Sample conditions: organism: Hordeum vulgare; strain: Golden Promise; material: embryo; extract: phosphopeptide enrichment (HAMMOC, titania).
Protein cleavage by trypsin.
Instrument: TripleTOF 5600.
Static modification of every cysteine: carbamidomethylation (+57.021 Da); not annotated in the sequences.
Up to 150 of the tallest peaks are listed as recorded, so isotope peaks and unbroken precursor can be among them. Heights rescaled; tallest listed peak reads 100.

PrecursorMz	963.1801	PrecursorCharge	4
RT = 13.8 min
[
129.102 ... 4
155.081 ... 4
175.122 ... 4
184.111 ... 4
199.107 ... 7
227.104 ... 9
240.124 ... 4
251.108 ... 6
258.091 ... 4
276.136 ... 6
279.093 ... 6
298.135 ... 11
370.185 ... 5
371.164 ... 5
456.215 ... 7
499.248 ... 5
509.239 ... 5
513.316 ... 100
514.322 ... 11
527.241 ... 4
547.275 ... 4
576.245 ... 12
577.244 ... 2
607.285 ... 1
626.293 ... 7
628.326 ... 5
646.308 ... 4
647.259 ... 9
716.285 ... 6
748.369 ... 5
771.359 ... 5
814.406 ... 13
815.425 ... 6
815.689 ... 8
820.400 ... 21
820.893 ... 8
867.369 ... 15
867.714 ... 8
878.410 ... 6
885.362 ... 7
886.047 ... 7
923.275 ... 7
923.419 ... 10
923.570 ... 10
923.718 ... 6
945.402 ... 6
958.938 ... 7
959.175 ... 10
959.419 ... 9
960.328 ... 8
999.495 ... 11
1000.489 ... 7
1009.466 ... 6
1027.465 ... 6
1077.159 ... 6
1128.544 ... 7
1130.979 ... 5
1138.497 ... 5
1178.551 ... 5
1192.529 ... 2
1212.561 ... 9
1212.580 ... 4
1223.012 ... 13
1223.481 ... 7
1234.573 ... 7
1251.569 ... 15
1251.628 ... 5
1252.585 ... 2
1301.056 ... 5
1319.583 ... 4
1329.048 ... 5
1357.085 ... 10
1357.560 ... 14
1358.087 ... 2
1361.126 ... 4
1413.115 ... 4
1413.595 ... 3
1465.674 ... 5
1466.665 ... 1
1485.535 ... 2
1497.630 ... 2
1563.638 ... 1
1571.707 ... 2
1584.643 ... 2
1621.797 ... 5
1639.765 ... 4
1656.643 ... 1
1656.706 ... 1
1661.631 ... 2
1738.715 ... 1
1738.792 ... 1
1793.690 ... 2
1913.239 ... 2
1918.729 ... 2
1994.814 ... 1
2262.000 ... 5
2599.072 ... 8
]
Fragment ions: 175.122 y1, 276.136 b2, 547.275 y15^3+, 626.293 b11^2+, 646.308 b5, 815.689 y22^3+, 820.400 y15^2+, 886.047 y25^3+, 945.402 y9-17, 958.938 precursor-17^4+, 959.419 b18-18^2+, 1009.466 b8, 1130.979 y20^2+, 1212.580 y11, 1223.012 y22^2+, 1234.573 b11-17, 1251.569 b11, 1319.583 b24^2+, 1357.085 y26^2+, 1465.674 y13-18, 1466.665 y13-18 isotope, 1571.707 b15-18, 1621.797 y15-18, 1639.765 y15, 1656.706 b30-17^2+, 2599.072 y24
Candidate: M[+15.9949]KPCLTYVQGGPGPSGECCN[+0.9840]GVRDLHNQAQSSGDR
Certainty: probable
Lower-ranked matches: none in contention
Precursor mass error: +4.9 ppm
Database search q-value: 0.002
Neutral mass: 3848.691 Da
Order not fixed by the main ion series: M1-K2, P3-L5, T6-V8, P12-G13, P14-S15, G16-N20, G21-D24, L25-D34